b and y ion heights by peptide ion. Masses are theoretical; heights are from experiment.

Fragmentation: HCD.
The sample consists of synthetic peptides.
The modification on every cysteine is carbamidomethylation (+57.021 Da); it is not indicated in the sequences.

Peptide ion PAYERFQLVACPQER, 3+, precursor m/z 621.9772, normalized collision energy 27
(169.097 0.20) b2; (175.119 0.03) y1; (265.140 0.05) y4 2+; (332.160 0.03) b3; (345.155 0.08) y5 2+;
(380.674 0.02) y6 2+; (430.208 0.01) y7 2+; (432.220 0.01) y3; (446.719 0.31) b7 2+; (461.203 0.01) b4;
(503.261 0.52) b8 2+; (529.273 0.40) y4; (552.795 0.23) b9 2+; (588.314 0.11) b10 2+; (668.329 0.06) b11 2+;
(689.304 0.25) y5; (702.364 0.05) y11 2+; (760.341 0.64) y6; (764.373 0.01) b6; (766.886 0.16) y12 2+;
(848.417 1.00) y13 2+; (859.409 0.21) y7; (883.936 0.85) y14 2+; (892.431 0.12) b7; (972.493 0.06) y8;
(1005.515 0.19) b8; (1104.584 0.06) b9; (1175.621 0.06) b10

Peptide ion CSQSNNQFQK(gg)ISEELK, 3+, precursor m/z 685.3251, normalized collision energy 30
(147.113 0.33) y1; (248.070 0.25) b2; (260.197 0.43) y2; (376.129 0.19) b3; (389.239 0.15) y3;
(463.161 0.09) b4; (480.772 0.14) y7 2+; (518.282 0.22) y4; (544.801 0.06) y8 2+; (577.203 0.06) b5;
(605.314 1.00) y5; (618.335 0.11) y9 2+; (668.789 0.04) b10 2+; (682.364 0.04) y10 2+; (691.246 0.08) b6;
(718.398 0.81) y6; (739.386 0.12) y11 2+; (796.407 0.12) y12 2+; (819.305 0.13) b7; (839.923 0.29) y13 2+;
(903.953 0.06) y14 2+; (947.469 0.10) y15 2+; (960.536 0.51) y7; (966.373 0.06) b8; (1088.595 0.28) y8;
(1094.432 0.05) b9; (1235.663 0.23) y9; (1363.722 0.05) y10

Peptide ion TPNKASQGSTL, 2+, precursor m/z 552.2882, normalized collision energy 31
(132.102 0.25) y1; (199.108 0.29) b2; (233.150 1.00) y2; (436.217 0.11) b9 2+; (441.246 0.20) b4;
(486.741 0.07) b10 2+; (501.764 0.43) y10 2+; (512.283 0.22) b5; (599.315 0.16) b6; (727.373 0.24) b7;
(784.395 0.31) b8; (791.426 0.09) y8; (871.427 0.51) b9; (905.469 0.24) y9; (972.474 0.16) b10

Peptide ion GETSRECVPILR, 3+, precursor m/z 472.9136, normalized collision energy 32
(175.119 0.14) y1; (187.071 0.17) b2; (249.674 0.21) y4 2+; (288.119 0.01) b3; (288.203 0.08) y2;
(401.287 0.10) y3; (410.666 0.01) b7 2+; (498.340 1.00) y4; (521.795 0.02) y8 2+; (531.252 0.02) b5;
(565.311 0.16) y9 2+; (597.408 0.04) y5; (615.835 0.88) y10 2+; (660.295 0.03) b6; (757.439 0.02) y6;
(820.325 0.14) b7; (886.482 0.03) y7; (919.394 0.03) b8